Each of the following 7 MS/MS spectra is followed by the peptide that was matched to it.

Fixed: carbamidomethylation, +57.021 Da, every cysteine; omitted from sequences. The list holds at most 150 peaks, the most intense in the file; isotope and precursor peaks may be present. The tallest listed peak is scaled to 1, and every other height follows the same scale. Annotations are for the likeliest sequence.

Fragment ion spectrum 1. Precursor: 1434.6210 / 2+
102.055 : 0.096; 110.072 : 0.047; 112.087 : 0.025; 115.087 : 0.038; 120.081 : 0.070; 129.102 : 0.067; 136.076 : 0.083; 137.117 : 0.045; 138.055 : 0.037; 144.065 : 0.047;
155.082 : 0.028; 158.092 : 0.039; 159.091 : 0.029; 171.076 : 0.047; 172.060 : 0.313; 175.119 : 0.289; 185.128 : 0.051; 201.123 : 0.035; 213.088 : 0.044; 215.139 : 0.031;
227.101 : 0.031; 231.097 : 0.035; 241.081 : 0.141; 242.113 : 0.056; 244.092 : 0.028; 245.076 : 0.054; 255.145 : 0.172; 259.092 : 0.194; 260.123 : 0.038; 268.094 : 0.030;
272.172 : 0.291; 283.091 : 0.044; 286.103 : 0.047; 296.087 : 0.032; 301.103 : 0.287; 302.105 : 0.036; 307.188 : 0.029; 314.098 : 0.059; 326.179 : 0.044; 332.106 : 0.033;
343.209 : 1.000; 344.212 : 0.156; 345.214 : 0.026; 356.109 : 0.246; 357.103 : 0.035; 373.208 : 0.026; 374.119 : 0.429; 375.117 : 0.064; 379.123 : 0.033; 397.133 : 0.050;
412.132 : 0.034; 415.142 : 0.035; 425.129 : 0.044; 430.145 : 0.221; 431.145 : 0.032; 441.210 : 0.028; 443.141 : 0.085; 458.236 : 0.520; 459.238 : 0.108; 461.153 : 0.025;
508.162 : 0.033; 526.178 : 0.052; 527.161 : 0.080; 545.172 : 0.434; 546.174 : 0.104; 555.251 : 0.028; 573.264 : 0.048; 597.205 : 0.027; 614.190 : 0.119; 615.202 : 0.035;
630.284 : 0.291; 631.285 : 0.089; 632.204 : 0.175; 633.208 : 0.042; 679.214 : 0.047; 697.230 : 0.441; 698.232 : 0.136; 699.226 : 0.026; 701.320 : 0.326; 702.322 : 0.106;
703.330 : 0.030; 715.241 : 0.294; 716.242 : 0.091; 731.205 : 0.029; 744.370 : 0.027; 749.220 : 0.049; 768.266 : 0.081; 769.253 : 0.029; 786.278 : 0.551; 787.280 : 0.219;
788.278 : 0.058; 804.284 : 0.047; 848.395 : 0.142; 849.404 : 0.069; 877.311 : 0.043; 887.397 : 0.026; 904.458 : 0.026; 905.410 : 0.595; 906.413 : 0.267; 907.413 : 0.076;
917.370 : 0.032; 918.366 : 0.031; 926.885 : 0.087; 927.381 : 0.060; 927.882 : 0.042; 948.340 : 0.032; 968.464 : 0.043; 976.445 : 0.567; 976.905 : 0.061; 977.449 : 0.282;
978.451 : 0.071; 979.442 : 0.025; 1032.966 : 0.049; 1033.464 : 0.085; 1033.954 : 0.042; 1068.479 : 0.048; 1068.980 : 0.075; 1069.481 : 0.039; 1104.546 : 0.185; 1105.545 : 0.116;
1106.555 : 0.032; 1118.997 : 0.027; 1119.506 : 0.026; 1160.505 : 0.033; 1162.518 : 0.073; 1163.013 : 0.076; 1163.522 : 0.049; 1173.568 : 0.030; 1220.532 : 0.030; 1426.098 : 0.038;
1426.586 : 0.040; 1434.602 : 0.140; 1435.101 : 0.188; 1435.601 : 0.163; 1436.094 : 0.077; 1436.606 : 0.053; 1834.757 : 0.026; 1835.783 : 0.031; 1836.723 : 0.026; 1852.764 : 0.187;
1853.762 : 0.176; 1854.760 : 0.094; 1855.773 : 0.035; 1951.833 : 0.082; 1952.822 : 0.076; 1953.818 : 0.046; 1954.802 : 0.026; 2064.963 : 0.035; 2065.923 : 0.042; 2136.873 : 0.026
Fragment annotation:
  343.209 y(3)
  905.410 y(9)
  976.445 y(10)
  458.236 y(4)
  701.320 y(7)
  272.172 y(2)
  630.284 y(6)
  175.119 y(1)
  977.449 y(10) 13C
  906.413 y(9) 13C
  1104.546 y(11)
  255.145 y(2)-NH3
  344.212 y(3) 13C
  848.395 y(8)
  1105.545 y(11) 13C
  459.238 y(4) 13C
  702.322 y(7) 13C
  631.285 y(6) 13C
  907.413 y(9) 13C2
  978.451 y(10) 13C2
  120.081 imm. F
  849.404 y(8) 13C
  185.128 IA internal
  573.264 y(5)
  326.179 y(3)-NH3
  158.092 y(1)-NH3
  1106.555 y(11) 13C2
  703.330 y(7) 13C2
  555.251 y(5)-H2O
  441.210 y(4)-NH3
  244.092 AGD internal
  887.397 y(9)-H2O
  345.214 y(3) 13C2
  112.087 imm. R-NH3
Rank 1: MDDDIAALVVDNGSGMCKAGFAGDDAPR (90%)

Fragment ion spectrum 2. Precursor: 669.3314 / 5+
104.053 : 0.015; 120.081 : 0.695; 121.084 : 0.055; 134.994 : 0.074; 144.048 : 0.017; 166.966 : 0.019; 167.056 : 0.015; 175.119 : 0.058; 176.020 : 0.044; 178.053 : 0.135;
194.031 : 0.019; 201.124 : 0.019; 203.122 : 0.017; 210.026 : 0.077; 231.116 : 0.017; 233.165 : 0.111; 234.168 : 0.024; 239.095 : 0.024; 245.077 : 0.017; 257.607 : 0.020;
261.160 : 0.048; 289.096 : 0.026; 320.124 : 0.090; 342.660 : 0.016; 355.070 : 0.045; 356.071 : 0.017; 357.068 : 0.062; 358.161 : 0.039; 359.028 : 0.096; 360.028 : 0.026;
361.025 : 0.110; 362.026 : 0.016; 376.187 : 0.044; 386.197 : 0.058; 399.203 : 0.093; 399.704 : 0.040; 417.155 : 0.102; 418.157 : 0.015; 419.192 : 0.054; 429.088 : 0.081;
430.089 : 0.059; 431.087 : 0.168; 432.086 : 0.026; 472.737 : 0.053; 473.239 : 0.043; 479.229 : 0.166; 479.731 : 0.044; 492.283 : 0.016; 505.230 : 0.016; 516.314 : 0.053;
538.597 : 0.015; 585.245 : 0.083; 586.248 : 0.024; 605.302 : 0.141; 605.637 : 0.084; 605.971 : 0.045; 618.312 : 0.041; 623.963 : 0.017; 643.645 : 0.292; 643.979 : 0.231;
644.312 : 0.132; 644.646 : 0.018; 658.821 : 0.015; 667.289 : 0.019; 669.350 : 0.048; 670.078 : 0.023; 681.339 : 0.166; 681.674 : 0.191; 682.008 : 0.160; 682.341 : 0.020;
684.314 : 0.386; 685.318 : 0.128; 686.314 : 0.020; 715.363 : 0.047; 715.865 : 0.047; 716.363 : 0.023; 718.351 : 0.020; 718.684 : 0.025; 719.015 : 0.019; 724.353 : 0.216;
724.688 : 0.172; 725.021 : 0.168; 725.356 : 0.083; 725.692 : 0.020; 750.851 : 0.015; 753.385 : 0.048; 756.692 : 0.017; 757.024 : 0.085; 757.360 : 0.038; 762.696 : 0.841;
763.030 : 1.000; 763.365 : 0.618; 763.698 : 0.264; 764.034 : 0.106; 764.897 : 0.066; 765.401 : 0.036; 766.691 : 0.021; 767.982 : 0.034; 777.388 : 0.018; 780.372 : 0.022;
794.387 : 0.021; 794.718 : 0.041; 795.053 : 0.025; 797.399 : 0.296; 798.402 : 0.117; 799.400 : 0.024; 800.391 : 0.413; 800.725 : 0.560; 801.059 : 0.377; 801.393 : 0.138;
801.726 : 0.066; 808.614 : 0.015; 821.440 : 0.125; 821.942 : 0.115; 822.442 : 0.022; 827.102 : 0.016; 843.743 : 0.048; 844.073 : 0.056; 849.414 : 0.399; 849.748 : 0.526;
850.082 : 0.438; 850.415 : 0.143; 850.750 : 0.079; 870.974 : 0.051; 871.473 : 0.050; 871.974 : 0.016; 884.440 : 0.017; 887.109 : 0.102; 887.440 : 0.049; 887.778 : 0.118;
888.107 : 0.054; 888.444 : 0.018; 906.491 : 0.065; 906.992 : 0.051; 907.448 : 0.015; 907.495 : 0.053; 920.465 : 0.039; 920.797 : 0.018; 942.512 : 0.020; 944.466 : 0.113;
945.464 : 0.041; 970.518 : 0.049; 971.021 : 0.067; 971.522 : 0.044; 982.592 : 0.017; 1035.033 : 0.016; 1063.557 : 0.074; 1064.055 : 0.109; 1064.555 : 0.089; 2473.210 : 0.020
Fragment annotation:
  763.030 y(20)^3+ 13C
  762.696 y(20)^3+
  120.081 imm. F
  763.365 y(20)^3+ 13C2
  800.725 y(21)^3+ 13C
  849.748 y(22)^3+ 13C
  850.082 y(22)^3+ 13C2
  800.391 y(21)^3+
  849.414 y(22)^3+
  684.314 b(6)
  801.059 y(21)^3+ 13C2
  797.399 b(7)
  643.645 y(17)^3+
  763.698 y(20)^3+ 13C3
  643.979 y(17)^3+ 13C
  724.353 y(19)^3+
  681.674 y(18)^3+ 13C
  724.688 y(19)^3+ 13C
  725.021 y(19)^3+ 13C2
  681.339 y(18)^3+
  479.229 y(8)^2+
  682.008 y(18)^3+ 13C2
  850.415 y(22)^3+ 13C3
  605.302 y(16)^3+
  801.393 y(21)^3+ 13C3
  644.312 y(17)^3+ 13C2
  685.318 b(6) 13C
  887.778 y(23)^3+ 13C2
  798.402 b(7) 13C
  944.466 b(8)
  233.165 IF-CO internal
  417.155 b(3)
  887.109 y(23)^3+
  605.637 y(16)^3+ 13C
  725.356 y(19)^3+ 13C3
  585.245 b(5)
  386.197 y(6)^2+
  175.119 y(1)
  121.084 imm. F 13C
  888.107 y(23)^3+ 13C3
  887.440 y(23)^3+ 13C
  261.160 IF internal
  605.971 y(16)^3+ 13C2
  376.187 FID internal
  479.731 y(8)^2+ 13C
  945.464 b(8) 13C
  358.161 y(9)^3+
  289.096 b(2)
  586.248 b(5) 13C
  799.400 b(7) 13C2
  234.168 IF-CO internal 13C
  780.372 b(7)-NH3
  682.341 y(18)^3+ 13C3
  201.124 SL internal
  667.289 b(6)-NH3
  644.646 y(17)^3+ 13C3
  245.077 DE internal
  505.230 FIDE internal
  907.448 y(16)^2+
  538.597 y(14)^3+
  750.851 y(13)^2+
  418.157 b(3) 13C
Rank 1: CQQPAVIFIDEIDSLLSQRGDGEHESSRR (99%)

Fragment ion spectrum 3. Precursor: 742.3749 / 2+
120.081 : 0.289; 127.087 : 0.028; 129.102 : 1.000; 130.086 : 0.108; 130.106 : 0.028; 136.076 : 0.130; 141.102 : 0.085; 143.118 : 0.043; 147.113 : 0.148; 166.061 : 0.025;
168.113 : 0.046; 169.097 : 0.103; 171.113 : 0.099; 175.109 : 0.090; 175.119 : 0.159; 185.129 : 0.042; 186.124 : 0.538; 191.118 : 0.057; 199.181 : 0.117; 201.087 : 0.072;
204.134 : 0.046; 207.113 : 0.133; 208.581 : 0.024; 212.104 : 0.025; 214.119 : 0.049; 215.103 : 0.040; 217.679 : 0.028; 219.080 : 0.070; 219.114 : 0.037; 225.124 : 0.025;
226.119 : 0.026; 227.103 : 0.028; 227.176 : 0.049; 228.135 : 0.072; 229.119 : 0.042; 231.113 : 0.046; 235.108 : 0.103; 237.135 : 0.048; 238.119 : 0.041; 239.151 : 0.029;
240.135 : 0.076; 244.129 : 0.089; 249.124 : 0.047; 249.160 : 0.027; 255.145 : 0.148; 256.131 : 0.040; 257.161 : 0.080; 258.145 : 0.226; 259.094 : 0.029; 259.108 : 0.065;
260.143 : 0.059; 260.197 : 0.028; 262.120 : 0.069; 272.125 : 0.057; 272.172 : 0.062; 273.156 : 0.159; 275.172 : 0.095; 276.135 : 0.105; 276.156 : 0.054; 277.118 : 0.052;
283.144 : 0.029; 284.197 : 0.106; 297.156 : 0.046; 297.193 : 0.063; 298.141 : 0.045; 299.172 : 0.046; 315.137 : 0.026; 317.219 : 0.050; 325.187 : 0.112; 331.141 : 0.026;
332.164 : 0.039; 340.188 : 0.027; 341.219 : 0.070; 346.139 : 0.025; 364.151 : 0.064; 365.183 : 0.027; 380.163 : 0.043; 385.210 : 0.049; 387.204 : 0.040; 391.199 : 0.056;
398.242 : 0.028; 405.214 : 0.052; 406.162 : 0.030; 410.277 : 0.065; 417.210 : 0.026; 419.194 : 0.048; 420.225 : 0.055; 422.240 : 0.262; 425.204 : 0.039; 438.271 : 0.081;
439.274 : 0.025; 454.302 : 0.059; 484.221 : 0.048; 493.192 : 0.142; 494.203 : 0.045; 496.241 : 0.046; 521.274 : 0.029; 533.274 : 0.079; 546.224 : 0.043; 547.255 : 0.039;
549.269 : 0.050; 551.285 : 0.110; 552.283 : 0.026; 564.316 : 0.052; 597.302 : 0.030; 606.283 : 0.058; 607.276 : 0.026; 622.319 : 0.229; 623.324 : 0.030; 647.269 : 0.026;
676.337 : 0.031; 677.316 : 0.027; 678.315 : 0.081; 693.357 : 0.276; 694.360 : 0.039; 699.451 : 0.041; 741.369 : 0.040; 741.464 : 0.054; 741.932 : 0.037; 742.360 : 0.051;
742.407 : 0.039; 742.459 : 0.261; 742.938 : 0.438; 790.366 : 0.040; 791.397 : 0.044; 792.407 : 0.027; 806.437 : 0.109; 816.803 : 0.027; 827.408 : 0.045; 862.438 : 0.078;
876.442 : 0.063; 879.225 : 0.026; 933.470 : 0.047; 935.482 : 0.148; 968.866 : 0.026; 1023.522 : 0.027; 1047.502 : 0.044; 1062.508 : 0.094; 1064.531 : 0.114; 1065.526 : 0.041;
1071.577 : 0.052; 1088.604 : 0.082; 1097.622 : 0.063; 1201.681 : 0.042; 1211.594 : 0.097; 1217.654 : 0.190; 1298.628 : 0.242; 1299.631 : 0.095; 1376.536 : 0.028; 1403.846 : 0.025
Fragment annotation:
  129.102 y(1)-H2O
  186.124 b(2)
  120.081 imm. F
  693.357 y(6)
  422.240 y(3)
  1298.628 y(11)
  622.319 y(5)
  258.145 y(2)-NH3
  273.156 b(3)
  255.145 b(3)-H2O
  147.113 y(1)
  935.482 y(8)
  493.192 SFEE internal
  207.113 SF-CO internal
  1064.531 y(9)
  551.285 y(4)
  806.437 y(7)
  130.086 y(1)-NH3
  276.135 FQ internal
  169.097 b(2)-NH3
  235.108 SF internal
  1211.594 y(10)
  1299.631 y(11) 13C
  275.172 y(2)
  1062.508 b(10)
  678.315 b(6)
  257.161 y(2)-H2O
  533.274 y(4)-H2O
  862.438 b(8)
  201.087 AE internal
  259.108 FE-H2O internal
  364.151 SFE internal
  272.125 AAE internal
  420.225 b(4)
  277.118 FE internal
  405.214 y(3)-NH3
  549.269 b(5)
  385.210 EIAA internal
  419.194 AAEF internal
  933.470 b(9)
  249.124 FE-CO internal
  168.113 b(2)-H2O
  791.397 b(7)
  1047.502 y(9)-NH3
  185.129 IA internal
  1065.526 y(9) 13C
  256.131 b(3)-NH3
  694.360 y(6) 13C
  676.337 y(6)-NH3
  597.302 y(10)-H2O^2+
  623.324 y(5) 13C
  406.162 FEE internal
  521.274 a(5)
  259.094 EE internal
  130.106 y(1)-H2O 13C
  792.407 b(7) 13C
  331.141 b(6)-NH3^2+
  552.283 y(4) 13C
  346.139 SFE-H2O internal
Rank 1: GKSFEEIAAEFQK (99%)

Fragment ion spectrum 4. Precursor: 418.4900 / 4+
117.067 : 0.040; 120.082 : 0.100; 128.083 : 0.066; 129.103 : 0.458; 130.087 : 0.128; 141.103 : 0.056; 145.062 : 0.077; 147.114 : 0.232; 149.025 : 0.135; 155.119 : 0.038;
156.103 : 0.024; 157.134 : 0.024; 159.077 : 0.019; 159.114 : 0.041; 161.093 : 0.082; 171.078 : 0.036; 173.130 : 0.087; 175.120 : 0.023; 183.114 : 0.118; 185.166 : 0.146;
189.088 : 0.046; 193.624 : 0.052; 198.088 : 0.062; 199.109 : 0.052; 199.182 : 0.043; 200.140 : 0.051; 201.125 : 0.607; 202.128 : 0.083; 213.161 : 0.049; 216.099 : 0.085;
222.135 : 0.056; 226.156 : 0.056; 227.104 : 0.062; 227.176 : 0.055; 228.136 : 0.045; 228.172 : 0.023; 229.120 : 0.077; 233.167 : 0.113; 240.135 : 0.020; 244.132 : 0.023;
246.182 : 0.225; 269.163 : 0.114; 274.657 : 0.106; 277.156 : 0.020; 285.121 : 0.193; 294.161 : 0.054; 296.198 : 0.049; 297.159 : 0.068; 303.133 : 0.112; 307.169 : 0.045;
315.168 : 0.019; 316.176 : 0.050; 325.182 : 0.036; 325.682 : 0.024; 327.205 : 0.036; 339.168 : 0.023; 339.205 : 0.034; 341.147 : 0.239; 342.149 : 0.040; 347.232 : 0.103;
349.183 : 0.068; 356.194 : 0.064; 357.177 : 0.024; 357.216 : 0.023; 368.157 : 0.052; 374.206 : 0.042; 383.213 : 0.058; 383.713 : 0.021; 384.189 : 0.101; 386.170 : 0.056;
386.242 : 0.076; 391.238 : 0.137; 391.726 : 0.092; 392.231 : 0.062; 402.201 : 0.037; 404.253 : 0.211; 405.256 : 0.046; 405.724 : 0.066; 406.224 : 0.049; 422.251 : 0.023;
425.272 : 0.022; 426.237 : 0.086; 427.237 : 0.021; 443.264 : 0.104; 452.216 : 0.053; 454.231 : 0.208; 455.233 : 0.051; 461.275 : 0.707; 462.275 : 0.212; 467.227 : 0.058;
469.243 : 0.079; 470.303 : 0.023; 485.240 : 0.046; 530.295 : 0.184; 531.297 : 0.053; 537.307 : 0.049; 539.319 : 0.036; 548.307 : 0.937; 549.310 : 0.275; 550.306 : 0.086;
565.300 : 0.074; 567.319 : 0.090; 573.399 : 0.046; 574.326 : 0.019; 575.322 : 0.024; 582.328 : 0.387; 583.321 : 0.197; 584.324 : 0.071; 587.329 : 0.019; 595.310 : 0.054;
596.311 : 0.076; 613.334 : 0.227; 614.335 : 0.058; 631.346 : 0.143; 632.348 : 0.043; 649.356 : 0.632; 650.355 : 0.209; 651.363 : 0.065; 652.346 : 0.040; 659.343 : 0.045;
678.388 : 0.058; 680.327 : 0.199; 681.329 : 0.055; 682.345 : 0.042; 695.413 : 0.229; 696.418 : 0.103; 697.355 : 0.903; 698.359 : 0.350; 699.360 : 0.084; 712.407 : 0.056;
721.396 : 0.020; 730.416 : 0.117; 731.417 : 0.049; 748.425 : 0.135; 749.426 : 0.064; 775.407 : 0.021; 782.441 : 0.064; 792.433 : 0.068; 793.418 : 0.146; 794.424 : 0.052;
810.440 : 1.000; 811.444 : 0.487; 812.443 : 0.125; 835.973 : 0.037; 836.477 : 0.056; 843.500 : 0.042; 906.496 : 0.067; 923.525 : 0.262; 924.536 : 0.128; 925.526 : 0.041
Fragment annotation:
  810.440 b(7)
  548.307 y(6)
  697.355 b(6)
  461.275 y(5)
  649.356 y(7)
  201.125 a(2)
  811.444 b(7) 13C
  129.103 y(1)-H2O
  698.359 b(6) 13C
  549.310 y(6) 13C
  923.525 b(8)
  341.147 PEN internal
  147.114 y(1)
  246.182 y(2)
  462.275 y(5) 13C
  404.253 y(4)
  650.355 y(7) 13C
  454.231 PENI internal
  680.327 b(6)-NH3
  530.295 y(6)-H2O
  185.166 LV-CO internal
  793.418 b(7)-NH3
  631.346 y(7)-H2O
  748.425 y(8)
  130.087 y(1)-NH3
  924.536 b(8) 13C
  812.443 b(7) 13C2
  730.416 y(8)-H2O
  303.133 TSGG internal
  274.657 y(6)^2+
  443.264 y(5)-H2O
  347.232 y(3)
  567.319 PENIL internal
  216.099 GGT internal
  699.360 b(6) 13C2
  202.128 a(2) 13C
  161.093 TS-CO internal
  469.243 KPEN internal
  145.062 SG internal
  229.120 b(2)
  386.242 y(4)-H2O
  565.300 b(5)-H2O
  792.433 b(7)-H2O
  349.183 b(6)^2+
  906.496 b(8)-NH3
  405.724 b(7)^2+
  651.363 y(7) 13C2
  749.426 y(8) 13C
  782.441 a(7)
  198.088 GGT-H2O internal
  227.104 PE internal
  836.477 parent^2+ 13C
  226.156 KP internal
  222.135 y(5)-H2O^2+
  227.176 IL internal
  681.329 b(6)-NH3 13C
  531.297 y(6)-H2O 13C
  199.109 PE-CO internal
  794.424 b(7)-NH3 13C
  193.624 y(4)-H2O^2+
  200.140 NI-CO internal
  455.233 PENI internal 13C
  316.176 y(7)-H2O^2+
  406.224 b(7)^2+ 13C
  731.417 y(8)-H2O 13C
  213.161 LV internal
  189.088 TS internal
  405.256 y(4) 13C
  228.136 NI internal
  199.182 IL-CO internal
  632.348 y(7)-H2O 13C
  843.500 y(9)-H2O
  117.067 SG-CO internal
  342.149 PEN internal 13C
  835.973 parent^2+
  171.078 TS-H2O internal
  325.182 y(7)^2+
  339.205 b(3)-H2O
  357.177 ENI internal
  325.682 y(7)^2+ 13C
  339.168 ENI-H2O internal
  422.251 y(9)-H2O^2+
  357.216 b(3)
  228.172 y(2)-H2O
  315.168 GGTV internal
  159.077 GT internal
Rank 1: DLKPENILVTSGGTVK (99%)

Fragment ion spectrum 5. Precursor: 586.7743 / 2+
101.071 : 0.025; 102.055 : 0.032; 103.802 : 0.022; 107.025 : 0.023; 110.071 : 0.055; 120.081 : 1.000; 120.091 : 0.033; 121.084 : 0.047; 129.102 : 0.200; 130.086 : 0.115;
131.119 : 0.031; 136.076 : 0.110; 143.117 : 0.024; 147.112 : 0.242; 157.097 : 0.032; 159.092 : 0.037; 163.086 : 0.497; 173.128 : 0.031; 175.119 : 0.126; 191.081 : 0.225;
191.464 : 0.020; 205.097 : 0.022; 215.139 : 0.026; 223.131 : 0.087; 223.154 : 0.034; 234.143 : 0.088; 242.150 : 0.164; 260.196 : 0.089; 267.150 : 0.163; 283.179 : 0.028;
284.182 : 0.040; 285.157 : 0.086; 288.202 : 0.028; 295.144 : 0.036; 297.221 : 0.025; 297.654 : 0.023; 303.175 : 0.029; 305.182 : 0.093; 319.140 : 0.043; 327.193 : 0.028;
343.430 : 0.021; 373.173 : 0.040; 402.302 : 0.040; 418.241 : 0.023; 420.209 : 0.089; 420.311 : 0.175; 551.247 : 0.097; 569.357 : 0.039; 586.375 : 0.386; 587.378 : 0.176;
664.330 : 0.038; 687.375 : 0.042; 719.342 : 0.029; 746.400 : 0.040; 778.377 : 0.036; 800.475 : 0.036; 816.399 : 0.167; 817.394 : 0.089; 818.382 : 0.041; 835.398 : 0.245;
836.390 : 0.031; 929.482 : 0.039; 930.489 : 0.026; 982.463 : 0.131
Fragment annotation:
  120.081 imm. F
  163.086 a(1)
  835.398 y(8)
  147.112 y(1)
  191.081 b(1)
  129.102 y(1)-H2O
  982.463 y(9)
  130.086 y(1)-NH3
  551.247 y(5)
  305.182 y(3)
  420.209 y(4)
  234.143 y(2)
  285.157 GNL internal
  121.084 imm. F 13C
  319.140 FGN internal
  664.330 y(6)
  778.377 y(7)
  205.097 FG internal
Rank 1: [Carbamyl]-FFGNLMDASK (99%)

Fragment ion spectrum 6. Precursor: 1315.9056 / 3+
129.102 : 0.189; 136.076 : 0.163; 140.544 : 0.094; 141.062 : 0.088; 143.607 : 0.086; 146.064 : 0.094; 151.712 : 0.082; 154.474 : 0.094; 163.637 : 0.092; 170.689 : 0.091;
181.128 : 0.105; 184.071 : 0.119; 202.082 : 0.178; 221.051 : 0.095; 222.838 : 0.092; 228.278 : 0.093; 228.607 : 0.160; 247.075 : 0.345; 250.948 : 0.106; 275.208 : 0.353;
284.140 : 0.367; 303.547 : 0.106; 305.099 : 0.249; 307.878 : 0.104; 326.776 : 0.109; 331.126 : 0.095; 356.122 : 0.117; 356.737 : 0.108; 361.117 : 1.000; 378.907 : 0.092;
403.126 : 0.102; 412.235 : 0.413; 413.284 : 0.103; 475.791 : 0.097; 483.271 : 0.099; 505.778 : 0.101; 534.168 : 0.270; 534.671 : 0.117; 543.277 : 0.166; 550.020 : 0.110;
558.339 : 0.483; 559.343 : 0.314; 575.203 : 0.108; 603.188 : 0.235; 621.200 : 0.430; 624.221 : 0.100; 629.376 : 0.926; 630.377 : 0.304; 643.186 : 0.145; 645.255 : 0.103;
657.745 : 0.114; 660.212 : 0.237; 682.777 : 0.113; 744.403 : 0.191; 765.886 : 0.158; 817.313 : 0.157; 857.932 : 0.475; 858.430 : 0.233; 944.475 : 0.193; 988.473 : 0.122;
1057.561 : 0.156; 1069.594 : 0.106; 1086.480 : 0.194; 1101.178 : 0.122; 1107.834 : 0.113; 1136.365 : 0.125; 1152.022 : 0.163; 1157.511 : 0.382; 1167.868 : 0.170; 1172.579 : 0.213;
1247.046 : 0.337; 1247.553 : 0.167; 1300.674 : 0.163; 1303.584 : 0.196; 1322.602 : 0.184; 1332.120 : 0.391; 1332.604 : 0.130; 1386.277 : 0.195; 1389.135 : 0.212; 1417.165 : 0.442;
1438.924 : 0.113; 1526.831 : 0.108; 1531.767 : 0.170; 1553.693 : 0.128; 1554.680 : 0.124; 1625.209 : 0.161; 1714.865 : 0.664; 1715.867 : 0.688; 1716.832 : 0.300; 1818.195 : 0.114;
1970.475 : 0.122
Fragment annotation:
  629.376 y(5)
  1715.867 y(15) 13C
  1714.865 y(15)
  558.339 y(4)
  857.932 y(15)^2+
  621.200 b(5)
  412.235 PWK internal
  275.208 y(2)
  559.343 y(4) 13C
  630.377 y(5) 13C
  534.168 b(4)
  660.212 b(6)-H2O
  603.188 b(5)-H2O
  858.430 y(15)^2+ 13C
  1172.579 y(10)
  944.475 y(8)
  744.403 y(6)
  129.102 y(1)-H2O
  1322.602 y(24)-H2O^2+
  543.277 PSTEK internal
  136.076 imm. Y
  1300.674 y(11)
  1152.022 y(20)-NH3^2+
  765.886 y(13)^2+
  1057.561 y(9)
  483.271 APWK internal
Rank 1: [Carbamyl]-MMNNSGYSDAGLGLGDETDEMPSTEKDLAEDAPWKK (90%)

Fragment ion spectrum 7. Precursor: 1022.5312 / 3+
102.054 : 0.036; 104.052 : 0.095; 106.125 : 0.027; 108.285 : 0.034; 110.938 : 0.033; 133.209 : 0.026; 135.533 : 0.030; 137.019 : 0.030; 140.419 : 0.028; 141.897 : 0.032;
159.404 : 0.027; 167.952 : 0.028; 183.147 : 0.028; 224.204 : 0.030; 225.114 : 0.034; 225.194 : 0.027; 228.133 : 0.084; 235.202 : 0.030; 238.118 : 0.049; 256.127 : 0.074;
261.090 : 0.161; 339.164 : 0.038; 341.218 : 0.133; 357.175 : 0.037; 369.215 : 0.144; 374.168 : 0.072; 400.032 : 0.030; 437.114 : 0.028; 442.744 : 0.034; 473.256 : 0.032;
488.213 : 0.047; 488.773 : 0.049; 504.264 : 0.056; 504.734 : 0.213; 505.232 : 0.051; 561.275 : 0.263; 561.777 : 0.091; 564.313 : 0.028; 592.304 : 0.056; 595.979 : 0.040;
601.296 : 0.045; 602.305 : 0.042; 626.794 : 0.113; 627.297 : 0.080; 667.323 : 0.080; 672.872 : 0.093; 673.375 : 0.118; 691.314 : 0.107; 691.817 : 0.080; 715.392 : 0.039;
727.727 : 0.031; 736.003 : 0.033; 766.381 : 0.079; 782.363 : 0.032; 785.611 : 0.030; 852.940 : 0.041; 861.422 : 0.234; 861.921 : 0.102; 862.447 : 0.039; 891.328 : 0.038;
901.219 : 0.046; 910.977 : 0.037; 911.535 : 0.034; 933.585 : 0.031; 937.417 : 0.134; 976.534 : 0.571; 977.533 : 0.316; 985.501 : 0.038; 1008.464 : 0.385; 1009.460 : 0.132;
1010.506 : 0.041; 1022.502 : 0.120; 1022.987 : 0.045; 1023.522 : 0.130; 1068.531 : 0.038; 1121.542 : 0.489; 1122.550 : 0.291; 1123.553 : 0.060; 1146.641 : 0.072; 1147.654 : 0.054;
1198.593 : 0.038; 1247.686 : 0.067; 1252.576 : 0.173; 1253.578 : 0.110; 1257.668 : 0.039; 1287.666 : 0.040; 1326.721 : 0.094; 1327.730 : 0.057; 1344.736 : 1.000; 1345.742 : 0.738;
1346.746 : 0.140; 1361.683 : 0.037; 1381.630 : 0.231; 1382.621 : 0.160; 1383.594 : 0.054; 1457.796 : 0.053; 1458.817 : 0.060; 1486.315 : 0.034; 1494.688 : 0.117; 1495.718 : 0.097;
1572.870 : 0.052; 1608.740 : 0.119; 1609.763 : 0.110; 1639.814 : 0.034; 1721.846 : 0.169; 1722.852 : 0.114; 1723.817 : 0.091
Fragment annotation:
  1344.736 y(12)
  1345.742 y(12) 13C
  976.534 y(8)
  1121.542 b(10)
  1008.464 b(9)
  977.533 y(8) 13C
  1122.550 b(10) 13C
  561.275 b(10)^2+
  861.422 b(15)^2+
  1381.630 b(12)
  504.734 b(9)^2+
  1252.576 b(11)
  1721.846 b(15)
  261.090 ME internal
  1382.621 b(12) 13C
  1346.746 y(12) 13C2
  937.417 b(8)
  341.218 LNL internal
  1009.460 b(9) 13C
  1608.740 b(14)
  673.375 y(12)^2+ 13C
  1494.688 b(13)
  1722.852 b(15) 13C
  626.794 b(11)^2+
  1253.578 b(11) 13C
  691.314 b(12)^2+
  861.921 b(15)^2+ 13C
  104.052 imm. M
  1326.721 y(12)-H2O
  672.872 y(12)^2+
  561.777 b(10)^2+ 13C
  228.133 LN internal
  667.323 y(5)
  691.817 b(12)^2+ 13C
  627.297 b(11)^2+ 13C
  766.381 y(6)
  256.127 PTG internal
  1146.641 y(10)
  1247.686 y(11)
  1123.553 b(10) 13C2
  1327.730 y(12)-H2O 13C
  592.304 b(5)
  504.264 y(4)
  1147.654 y(10) 13C
  1457.796 y(13)
  505.232 b(9)^2+ 13C
  488.773 y(8)^2+
  238.118 PTG-H2O internal
  488.213 MELN internal
  862.447 y(7)-NH3
  339.164 ELN-H2O internal
  357.175 ELN internal
  102.054 imm. E
  564.313 a(5)
Rank 1: [Acetyl]-HLEGLSEEAIMELNLPTGIPIVYELDK (99%)

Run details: Organism(s): Homo sapiens. Protease used: trypsin. Fragmentation | HCD.